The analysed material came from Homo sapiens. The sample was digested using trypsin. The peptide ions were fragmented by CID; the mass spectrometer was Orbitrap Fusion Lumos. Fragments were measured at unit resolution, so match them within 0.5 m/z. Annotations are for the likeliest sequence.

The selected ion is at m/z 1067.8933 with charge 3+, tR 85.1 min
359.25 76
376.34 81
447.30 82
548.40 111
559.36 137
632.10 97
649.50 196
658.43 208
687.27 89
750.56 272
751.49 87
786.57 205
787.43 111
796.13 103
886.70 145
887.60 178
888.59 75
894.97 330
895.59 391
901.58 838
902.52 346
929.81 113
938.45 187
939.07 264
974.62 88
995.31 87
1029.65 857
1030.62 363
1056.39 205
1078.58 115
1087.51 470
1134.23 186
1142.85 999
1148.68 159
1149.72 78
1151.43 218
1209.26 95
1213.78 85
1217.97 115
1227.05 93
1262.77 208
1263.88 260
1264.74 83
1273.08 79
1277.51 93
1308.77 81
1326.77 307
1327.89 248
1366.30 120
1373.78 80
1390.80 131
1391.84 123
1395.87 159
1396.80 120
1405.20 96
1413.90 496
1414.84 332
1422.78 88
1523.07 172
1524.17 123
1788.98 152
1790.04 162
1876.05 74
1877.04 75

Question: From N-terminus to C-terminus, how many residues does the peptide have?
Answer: 26 residues long.

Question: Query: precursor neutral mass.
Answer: It comes to 3200.658 Da, via (m/z − 1.00728) × 3.

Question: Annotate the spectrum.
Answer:
mz,ion
376.34,y1
447.30,y2
548.40,y3
559.36,b3
632.10,y10 2+
649.50,y4
658.43,b4
750.56,y5
751.49,y5 isotope
786.57,b5
787.43,b5 isotope
796.13,y13 2+
887.60,y6
888.59,y6 isotope
894.97,y15 2+
901.58,b6
902.52,b6 isotope
929.81,y16-H2O 2+
938.45,y16 2+
974.62,y7
995.31,y17 2+
1029.65,b7
1030.62,b7 isotope
1087.51,y19 2+
1148.68,y9
1149.72,y9 isotope
1151.43,y20 2+
1213.78,b9
1227.05,b21 2+
1262.77,y10
1263.88,y22-H2O 2+
1273.08,y22 2+
1277.51,b22 2+
1308.77,b10-H2O
1326.77,b10
1373.78,y11-NH3
1390.80,y11
1391.84,y11 isotope
1395.87,b11-H2O
1413.90,b25 2+ or b11
1788.98,y15
1790.04,y15 isotope
1876.05,y16
1877.04,y16 isotope

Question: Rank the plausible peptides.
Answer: [TMT6plex]-ELSVQDQPSLSPTSLQNSSSHTTTAK[TMT6plex]
Confidence in the match: 99%

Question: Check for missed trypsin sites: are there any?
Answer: None present.

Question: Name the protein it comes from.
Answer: CCR4-NOT transcription complex subunit 4 (CNOT4, O95628), residues 422 to 447.

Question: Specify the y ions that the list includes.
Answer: y1, y2, y3, y4, y5, y6, y7, y9, y10, y11, y13, y15, y16, y17, y19, y20 and y22.

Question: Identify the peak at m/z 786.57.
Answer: That peak, m/z 786.57, is b5: the first 5 residues (ELSVQ), charge 1+.